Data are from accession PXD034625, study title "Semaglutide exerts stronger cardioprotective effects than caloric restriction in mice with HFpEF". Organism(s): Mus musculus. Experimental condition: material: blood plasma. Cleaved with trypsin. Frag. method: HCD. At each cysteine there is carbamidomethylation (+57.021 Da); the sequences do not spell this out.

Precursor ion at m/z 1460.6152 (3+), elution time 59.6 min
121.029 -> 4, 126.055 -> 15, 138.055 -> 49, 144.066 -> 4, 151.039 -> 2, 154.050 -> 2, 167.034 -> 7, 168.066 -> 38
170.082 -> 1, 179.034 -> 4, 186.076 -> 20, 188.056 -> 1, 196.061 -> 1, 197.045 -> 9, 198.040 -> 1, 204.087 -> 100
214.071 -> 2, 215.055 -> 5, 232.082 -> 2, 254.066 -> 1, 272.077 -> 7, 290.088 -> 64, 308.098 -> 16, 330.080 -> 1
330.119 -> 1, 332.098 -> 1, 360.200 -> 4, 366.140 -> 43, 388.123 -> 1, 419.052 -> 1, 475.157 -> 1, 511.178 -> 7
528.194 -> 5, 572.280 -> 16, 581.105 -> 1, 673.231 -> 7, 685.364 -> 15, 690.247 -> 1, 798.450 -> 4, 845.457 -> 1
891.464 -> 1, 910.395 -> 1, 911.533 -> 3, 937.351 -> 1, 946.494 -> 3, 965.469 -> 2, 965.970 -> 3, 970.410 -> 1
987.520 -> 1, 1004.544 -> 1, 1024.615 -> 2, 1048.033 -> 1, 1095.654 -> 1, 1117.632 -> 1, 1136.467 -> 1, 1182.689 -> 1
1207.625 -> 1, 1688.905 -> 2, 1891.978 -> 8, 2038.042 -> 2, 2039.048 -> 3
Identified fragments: 360.200 = y3, 572.280 = y5, 685.364 = y6, 798.450 = y7, 911.533 = y8, 1024.615 = y9, 1095.654 = y10, 1182.689 = y11, 891.464 = b9, 1004.544 = b10, 1117.632 = b11, 987.520 = b10-NH3, 138.055 = oxonium HexNAc fragment, 144.066 = oxonium HexNAc fragment, 168.066 = oxonium HexNAc-2H2O, 186.076 = oxonium HexNAc-H2O, 204.087 = oxonium HexNAc, 290.088 = oxonium NeuGc-H2O, 308.098 = oxonium NeuGc, 366.140 = oxonium HexHexNAc, 528.194 = oxonium Hex2HexNAc, 946.494 = Y1++, 1048.033 = Y2++, 1688.905 = Y0, 1891.978 = Y1, 2038.042 = Y1+Fuc, 2039.048 = Y1+Fuc M+1
ID: YTGN(HexNAc4Hex5Fuc1NeuGc3)ASALLILPDQGR picked at isotope +1
ID confidence: probable
Elemental formula: C175H284N28O100
Calculated monoisotopic mass: 4377.7998 Da
Matched intensity: 81%
From protein: Serine protease inhibitor A3K (Serpina3k, P07759)
Position in protein: 267-282
Taxon: Mus musculus
Measured neutral mass: 4378.824 Da (M+1 peak)
Residues the ladder does not order: Y1-A5, P12-D13, Q14-R16